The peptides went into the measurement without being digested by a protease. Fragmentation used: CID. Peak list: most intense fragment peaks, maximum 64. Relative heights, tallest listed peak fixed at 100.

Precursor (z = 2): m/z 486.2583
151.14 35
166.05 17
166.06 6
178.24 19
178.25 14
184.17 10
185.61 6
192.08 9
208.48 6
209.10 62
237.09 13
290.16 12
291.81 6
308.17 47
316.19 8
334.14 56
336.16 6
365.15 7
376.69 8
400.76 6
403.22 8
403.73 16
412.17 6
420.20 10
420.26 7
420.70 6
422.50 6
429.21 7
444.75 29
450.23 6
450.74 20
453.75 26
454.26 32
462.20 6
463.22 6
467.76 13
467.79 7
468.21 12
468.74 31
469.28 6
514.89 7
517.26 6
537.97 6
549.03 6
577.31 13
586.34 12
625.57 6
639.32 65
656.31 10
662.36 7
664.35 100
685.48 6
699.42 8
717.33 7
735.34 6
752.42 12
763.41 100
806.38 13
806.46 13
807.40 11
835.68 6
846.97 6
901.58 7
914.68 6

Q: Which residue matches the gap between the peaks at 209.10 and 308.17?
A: The peaks are 99.07 apart, matching valine (V) with residue mass 99.07.

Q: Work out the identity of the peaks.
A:
- y1, 166.05
- b2, 209.10
- b3-H2O, 290.16
- b3, 308.17
- b8++, 403.73
- y8++, 450.74
- precursor-CH4SO++, 454.26
- y5, 577.31
- y6, 664.35
- y7-CH4SO, 699.42
- y7, 763.41
- b8, 806.46

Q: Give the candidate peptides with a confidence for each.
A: AHVSGRVVM[Oxidation] - 99%